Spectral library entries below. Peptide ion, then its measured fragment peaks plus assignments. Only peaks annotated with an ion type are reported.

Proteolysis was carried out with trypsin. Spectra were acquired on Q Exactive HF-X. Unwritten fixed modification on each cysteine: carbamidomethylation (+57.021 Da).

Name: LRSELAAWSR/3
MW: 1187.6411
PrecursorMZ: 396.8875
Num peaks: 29
112.087 7 imm(R-NH3)
158.093 13 y1-NH3
159.092 32 imm(W)
175.119 43 y1
189.087 4 int SE-CO
216.106 21 y3-NH3++
217.082 6 int SE
224.619 5 y3++
230.129 15 int AW-CO
243.637 5 b4++
245.124 14 y2-NH3
253.166 9 b2-NH3
258.124 14 int AW
262.151 46 y2
270.192 7 b2
357.224 6 b3
430.220 6 y3-H2O
431.203 6 y3-NH3
448.230 94 y3
458.273 20 a4
486.267 100 b4
519.268 100 y4
571.356 17 a5
590.304 40 y5
599.351 66 b5
642.393 25 a6
670.389 47 b6
713.430 5 a7
741.425 13 b7
Confidence: 99%